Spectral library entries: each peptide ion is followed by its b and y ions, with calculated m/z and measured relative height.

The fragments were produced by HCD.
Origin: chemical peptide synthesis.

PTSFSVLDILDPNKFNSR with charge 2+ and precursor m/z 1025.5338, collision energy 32
175.119,4 (y1);
199.108,5 (b2);
262.151,2 (y2);
286.140,5 (b3);
376.194,3 (y3);
433.208,6 (b4);
520.240,8 (b5);
523.262,6 (y4);
619.309,6 (b6);
651.357,2 (y5);
716.383,1 (y12^2+);
732.393,4 (b7);
765.400,1 (y6);
765.917,1 (y13^2+);
809.433,2 (y14^2+);
847.420,14 (b8);
862.453,100 (y7);
882.968,3 (y15^2+);
926.484,5 (y16^2+);
960.504,7 (b9);
977.007,2 (y17^2+);
977.480,19 (y8);
1073.588,3 (b10);
1090.564,19 (y9);
1188.615,6 (b11);
1203.648,16 (y10);
1318.675,21 (y11);
1431.759,22 (y12);
1530.828,6 (y13);
1617.859,7 (y14)

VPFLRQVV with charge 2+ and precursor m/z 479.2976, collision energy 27
118.086,3 (y1);
197.128,6 (b2);
344.197,1 (b3);
371.224,15 (b6^2+);
381.237,1 (y6^2+);
420.758,5 (b7^2+);
429.763,100 (y7^2+);
501.314,4 (y4);
614.398,13 (y5);
741.441,5 (b6);
761.467,27 (y6);
840.509,2 (b7);
858.520,17 (y7)

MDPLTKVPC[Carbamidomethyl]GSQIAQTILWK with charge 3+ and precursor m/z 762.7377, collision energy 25
147.113,15 (y1);
247.075,58 (b2);
333.192,28 (y2);
344.127,8 (b3);
430.255,3 (y7^2+);
446.276,20 (y3);
457.212,8 (b4);
486.797,5 (y8^2+);
550.827,8 (y9^2+);
558.259,10 (b5);
559.360,10 (y4);
593.783,5 (b11^2+);
657.813,23 (b12^2+);
660.408,20 (y5);
686.354,5 (b6);
714.355,15 (b13^2+);
749.873,5 (b14^2+);
751.395,58 (y13^2+);
785.423,30 (b7);
788.466,35 (y6);
800.929,10 (y14^2+);
859.504,100 (y7);
864.426,5 (b16^2+);
864.977,8 (y15^2+);
915.501,47 (y16^2+);
972.043,15 (y17^2+);
972.588,38 (y8);
977.510,5 (b18^2+);
1020.569,95 (y18^2+);
1042.506,3 (b9);
1070.550,5 (b19^2+);
1078.083,18 (y19^2+);
1100.646,10 (y9);
1186.559,5 (b11);
1244.700,5 (y11);
1314.618,5 (b12);
1501.783,12 (y13)

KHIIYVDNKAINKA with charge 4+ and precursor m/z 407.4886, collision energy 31
127.087,6 (b3^3+);
190.126,7 (b3^2+);
218.150,40 (y2);
266.161,46 (b2);
322.708,10 (y6^2+);
328.200,12 (b5^2+);
332.193,46 (y3);
371.213,12 (b9^3+);
379.245,100 (b3);
379.730,54 (y7^2+);
435.248,12 (b7^2+);
437.243,69 (y8^2+);
445.277,32 (y4);
486.777,71 (y9^2+);
492.329,35 (b4);
516.314,60 (y5);
568.309,62 (y10^2+);
644.409,13 (y6);
655.393,24 (b5);
758.452,13 (y7);
873.479,43 (y8)

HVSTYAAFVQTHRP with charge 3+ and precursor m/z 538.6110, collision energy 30
237.135,69 (b2);
255.643,13 (y4^2+);
319.672,7 (y5^2+);
324.167,3 (b3);
330.161,12 (b6^2+);
365.680,15 (b7^2+);
369.206,27 (y6^2+);
425.214,13 (b4);
439.214,10 (b8^2+);
442.741,25 (y7^2+);
478.259,10 (y8^2+);
510.278,71 (y4);
513.778,14 (y9^2+);
588.278,20 (b5);
595.309,14 (y10^2+);
638.337,100 (y5);
645.833,10 (y11^2+);
659.315,41 (b6);
689.349,89 (y12^2+);
730.352,84 (b7);
737.405,61 (y6);
738.883,29 (y13^2+);
877.420,43 (b8);
884.474,36 (y7);
955.511,21 (y8);
976.489,8 (b9);
1026.548,10 (y9);
1189.611,4 (y10)

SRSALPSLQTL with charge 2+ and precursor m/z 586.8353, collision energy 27
132.102,19 (y1);
233.150,46 (y2);
306.677,2 (b6^2+);
350.193,3 (b7^2+);
361.208,10 (y3);
402.210,6 (b4);
406.735,17 (b8^2+);
470.764,9 (b9^2+);
474.292,3 (y4);
515.294,100 (b5);
521.288,25 (b10^2+);
543.319,5 (y10^2+);
612.346,4 (b6);
658.377,52 (y6);
699.378,19 (b7);
812.462,59 (b8);
940.521,58 (b9)

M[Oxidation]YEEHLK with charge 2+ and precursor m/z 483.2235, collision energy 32
147.113,64 (y1);
260.197,39 (y2);
311.106,20 (b2);
397.256,30 (y3);
409.706,9 (y6^2+);
440.149,11 (b3);
526.298,38 (y4);
569.191,21 (b4);
655.341,100 (y5);
706.250,13 (b5);
818.404,53 (y6)

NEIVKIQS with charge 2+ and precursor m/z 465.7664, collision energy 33
234.108,2 (y2);
244.093,100 (b2);
347.193,25 (y3);
357.177,39 (b3);
456.245,5 (b4);
475.287,83 (y4);
574.356,85 (y5);
584.340,6 (b5);
687.440,46 (y6);
816.483,2 (y7)

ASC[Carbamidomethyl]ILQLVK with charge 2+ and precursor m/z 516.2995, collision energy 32
147.113,40 (y1);
159.076,29 (b2);
246.181,22 (y2);
319.107,21 (b3);
359.265,24 (y3);
432.191,6 (b4);
437.265,26 (y7^2+);
480.781,5 (y8^2+);
487.324,26 (y4);
545.275,2 (b5);
600.408,100 (y5);
673.334,2 (b6);
713.492,64 (y6);
786.418,2 (b7);
873.523,38 (y7);
960.555,6 (y8)

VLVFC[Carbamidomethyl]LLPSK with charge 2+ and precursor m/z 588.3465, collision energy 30
147.113,14 (y1);
213.160,100 (b2);
234.145,11 (y2);
312.228,28 (b3);
331.198,92 (y3);
432.736,3 (y7^2+);
444.282,21 (y4);
482.270,4 (y8^2+);
557.366,12 (y5);
717.396,54 (y6);
732.411,2 (b6);
864.465,82 (y7);
963.533,83 (y8);
1076.617,9 (y9)

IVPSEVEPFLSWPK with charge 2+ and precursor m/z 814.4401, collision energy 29
147.113,1 (y1);
213.160,12 (b2);
244.166,20 (y2);
430.245,7 (y3);
437.745,2 (y7^2+);
517.277,7 (y4);
526.287,1 (b5);
630.361,3 (y5);
708.364,100 (y12^2+);
757.898,3 (y13^2+);
777.429,1 (y6);
874.482,56 (y7);
1003.525,28 (y8);
1102.593,20 (y9);
1231.636,13 (y10);
1318.668,17 (y11);
1415.721,21 (y12)

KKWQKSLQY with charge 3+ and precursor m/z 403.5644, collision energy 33
129.102,47 (b2^2+);
182.081,100 (y1);
257.197,6 (b2);
350.219,3 (b5^2+);
393.735,5 (b6^2+);
423.224,3 (y3);
450.277,10 (b7^2+);
514.306,3 (b8^2+);
571.335,13 (b4);
638.351,2 (y5);
699.430,5 (b5);
786.462,2 (b6);
899.546,3 (b7)

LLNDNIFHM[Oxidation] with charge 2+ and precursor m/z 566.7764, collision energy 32
166.053,14 (y1);
227.175,43 (b2);
303.112,83 (y2);
341.218,4 (b3);
450.181,66 (y3);
456.245,3 (b4);
510.234,1 (y8^2+);
563.265,15 (y4);
570.288,4 (b5);
677.308,21 (y5);
683.372,2 (b6);
792.334,29 (y6);
906.377,100 (y7);
1019.461,15 (y8)